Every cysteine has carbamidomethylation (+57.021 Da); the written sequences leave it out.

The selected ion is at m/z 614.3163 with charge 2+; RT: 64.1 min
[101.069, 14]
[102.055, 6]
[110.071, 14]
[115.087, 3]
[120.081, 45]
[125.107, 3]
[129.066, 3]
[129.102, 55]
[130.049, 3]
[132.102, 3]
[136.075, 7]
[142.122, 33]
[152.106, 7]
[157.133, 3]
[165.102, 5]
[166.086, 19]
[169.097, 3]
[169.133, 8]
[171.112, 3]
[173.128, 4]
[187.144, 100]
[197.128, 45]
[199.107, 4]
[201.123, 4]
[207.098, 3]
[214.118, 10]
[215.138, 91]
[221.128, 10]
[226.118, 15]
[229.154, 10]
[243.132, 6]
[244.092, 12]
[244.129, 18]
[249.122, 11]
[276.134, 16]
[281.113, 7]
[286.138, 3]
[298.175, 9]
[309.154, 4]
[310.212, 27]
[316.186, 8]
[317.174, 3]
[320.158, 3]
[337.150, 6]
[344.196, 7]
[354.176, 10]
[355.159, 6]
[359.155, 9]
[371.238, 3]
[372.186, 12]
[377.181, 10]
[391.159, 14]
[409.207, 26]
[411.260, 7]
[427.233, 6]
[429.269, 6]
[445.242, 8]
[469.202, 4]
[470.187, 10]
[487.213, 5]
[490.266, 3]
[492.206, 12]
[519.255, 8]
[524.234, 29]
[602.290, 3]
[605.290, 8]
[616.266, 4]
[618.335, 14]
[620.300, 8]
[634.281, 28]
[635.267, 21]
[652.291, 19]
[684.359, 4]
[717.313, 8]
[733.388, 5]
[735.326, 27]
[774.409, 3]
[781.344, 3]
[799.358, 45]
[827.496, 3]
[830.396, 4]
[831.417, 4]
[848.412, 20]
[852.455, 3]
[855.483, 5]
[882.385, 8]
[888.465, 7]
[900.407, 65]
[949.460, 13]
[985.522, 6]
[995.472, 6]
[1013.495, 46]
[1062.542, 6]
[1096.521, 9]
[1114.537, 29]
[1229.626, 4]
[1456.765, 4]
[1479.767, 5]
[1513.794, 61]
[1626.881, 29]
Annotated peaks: 120.08 is immonium F, 166.09 is y1, 187.14 is a2, 197.13 is b2-H2O, 215.14 is b2, 221.13 is internal TF-CO, 244.09 is internal QD, 244.13 is internal DK, 249.12 is internal TF, 276.13 is internal FQ, 281.11 is y2, 298.18 is internal TIT-H2O, 310.21 is b3-H2O, 316.19 is internal TIT, 359.16 is internal DKD, 372.19 is internal QDK, 377.18 is internal TFQ, 391.16 is internal FQD, 409.21 is y3, 411.26 is b4-H2O, 429.27 is b4, 487.21 is internal QDKD, 490.27 is internal ITFQ, 492.21 is internal TFQD, 519.26 is internal FQDK, 524.23 is y4, 634.28 is y5-H2O, 635.27 is y5-NH3, 652.29 is y5, 781.34 is y6-H2O, 799.36 is y6, 900.41 is y7, 995.47 is y8-H2O, 1013.50 is y8, 1062.54 is b9, 1096.52 is y9-H2O, 1114.54 is y9
Top hit: ITITFQDKDF
ID confidence: very strong
Also possible: none in contention
Formula: C57H86N12O18 | Error: -0.2 ppm | Protein's organism: Mus musculus | Observed mass: 1226.618 Da | Residues the ladder does not order: none

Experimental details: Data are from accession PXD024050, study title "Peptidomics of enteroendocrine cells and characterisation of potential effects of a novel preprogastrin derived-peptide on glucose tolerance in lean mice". Species: Mus musculus. Peptidomics of mouse enteroendocrine cells (FACS-purified NeuroD1/YFP-positive cells), gastrointestinal tissue and primary intestinal culture supernatants to identify novel gut-derived peptides. Designs include regional comparison along the gut, basal versus forskolin/IBMX/glucose-stimulated secretion, and lean versus high fat diet-fed mice. Selected candidate peptides were then tested in vivo for effects on glucose tolerance. No enzymatic digestion preceded the measurement of these peptides. The measurements were made on Q Exactive.